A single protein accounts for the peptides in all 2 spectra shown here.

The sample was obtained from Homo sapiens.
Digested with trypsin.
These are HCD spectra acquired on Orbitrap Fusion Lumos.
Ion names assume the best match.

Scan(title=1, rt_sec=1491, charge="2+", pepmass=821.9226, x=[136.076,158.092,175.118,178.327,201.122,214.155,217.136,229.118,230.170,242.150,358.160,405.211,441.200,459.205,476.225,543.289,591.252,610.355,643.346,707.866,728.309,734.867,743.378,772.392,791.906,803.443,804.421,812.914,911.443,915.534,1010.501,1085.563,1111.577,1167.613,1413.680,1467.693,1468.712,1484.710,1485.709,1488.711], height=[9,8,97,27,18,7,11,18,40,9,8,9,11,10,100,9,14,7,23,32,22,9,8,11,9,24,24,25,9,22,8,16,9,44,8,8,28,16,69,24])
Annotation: y1 +R = 175.118; y3 +WD = 476.225; y4 +D = 591.252; y5 +H = 728.309; y6 +K[+229.1629] = 1085.563; y6++ = 543.289; y8++ +TV = 643.346; y9++ +E = 707.866; y10++ +E = 772.392; b2 +VE = 229.118; b3 +E = 358.160; b4 +T = 459.205; b6 +VK[+229.1629] = 915.534; b8 +HD = 1167.613; b10 +WD = 1468.712; b10++ = 734.867; y1-NH3 = 158.092; b4-H2O = 441.200; a2 = 201.122; parent-H2O++ = 812.914; whole tag = 230.170
Candidate: VEETVK[+229.1629]HDWDR (99%)

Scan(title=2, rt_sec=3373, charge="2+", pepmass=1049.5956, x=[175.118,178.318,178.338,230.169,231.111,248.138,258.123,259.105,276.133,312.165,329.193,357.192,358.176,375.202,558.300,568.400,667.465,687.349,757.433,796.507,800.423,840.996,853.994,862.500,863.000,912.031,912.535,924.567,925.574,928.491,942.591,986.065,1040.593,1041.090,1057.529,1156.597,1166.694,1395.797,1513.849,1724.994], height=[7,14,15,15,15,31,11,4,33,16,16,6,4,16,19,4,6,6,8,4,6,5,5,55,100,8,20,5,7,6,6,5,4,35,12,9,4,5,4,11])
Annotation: y1 +R = 175.118; y3 +PG = 329.193; y6 +AGT = 558.300; y7 +E = 687.349; y8 +I = 800.423; y9 +Q = 928.491; y10 +E = 1057.529; y11 +V = 1156.597; y12 +K[+229.1629] = 1513.849; y12++ = 757.433; y14++ +PI = 862.500; y15++ +V = 912.031; b2 +QF = 276.133; b3 +V = 375.202; b6 +PIK[+229.1629] = 942.591; y3-NH3 = 312.165; y14-NH3++ = 853.994; b2-H2O = 258.123; b2-NH3 = 259.105; b3-H2O = 357.192; b3-NH3 = 358.176; b6-NH3 = 925.574; a2 = 248.138; parent-H2O++ = 1040.593; parent-NH3++ = 1041.090; int. PIK[+229.1629] = 568.400; int. VPIK[+229.1629] = 667.465; int. PIK[+229.1629]VE = 796.507; int. PIK[+229.1629]VEQ = 924.567; whole tag = 230.169; y14++ M+1 = 863.000
Candidate: QFVPIK[+229.1629]VEQIEAGTPGR (99%)

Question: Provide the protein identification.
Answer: Thioredoxin reductase 1, cytoplasmic (TXNRD1, Q16881).

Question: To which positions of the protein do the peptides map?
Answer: VEETVKHDWDR (240-250), QFVPIKVEQIEAGTPGR (400-416).

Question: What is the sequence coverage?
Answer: 28 of 649 residues covered (4%).